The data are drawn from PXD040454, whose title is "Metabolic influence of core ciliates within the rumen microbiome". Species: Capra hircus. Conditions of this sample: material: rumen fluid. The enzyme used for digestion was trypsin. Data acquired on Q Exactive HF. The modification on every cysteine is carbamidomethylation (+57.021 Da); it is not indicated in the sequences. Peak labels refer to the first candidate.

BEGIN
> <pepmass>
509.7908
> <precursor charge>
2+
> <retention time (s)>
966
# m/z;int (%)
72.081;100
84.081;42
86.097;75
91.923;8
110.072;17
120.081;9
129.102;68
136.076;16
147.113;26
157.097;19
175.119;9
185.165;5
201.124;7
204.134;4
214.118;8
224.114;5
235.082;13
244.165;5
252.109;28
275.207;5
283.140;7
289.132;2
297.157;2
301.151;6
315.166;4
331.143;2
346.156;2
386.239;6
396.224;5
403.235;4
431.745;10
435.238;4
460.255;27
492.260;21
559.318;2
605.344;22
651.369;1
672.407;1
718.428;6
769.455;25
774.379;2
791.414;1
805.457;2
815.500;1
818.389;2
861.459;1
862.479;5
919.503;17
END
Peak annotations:
y1 +K: 147.113
y2 +K: 275.207
y3 +C: 435.238
y4 +G: 492.260
y5 +L: 605.344
y6 +I: 718.428
y7 +S: 805.457
y7++: 403.235
y8 +G: 862.479
y8++: 431.745
y9 +G: 919.503
y9++: 460.255
b2 +VG: 157.097
b3 +G: 214.118
b4 +S: 301.151
b4-H2O: 283.140
b5-H2O: 396.224
a2: 129.102
int SI: 201.124
int CK: 289.132
int GGSI: 315.166
int LGC: 331.143
int GCK: 346.156
immonium V: 72.081
immonium K-NH3: 84.081
immonium L/I: 86.097
Rank 1: VGGSILGCKK
P(correct): 0.99
PTMs: only the fixed ones | Formula: C43H79N13O13S | Matched intensity: 75% | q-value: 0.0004 | Measured neutral mass: 1017.567 Da | Stretches of unproven order: none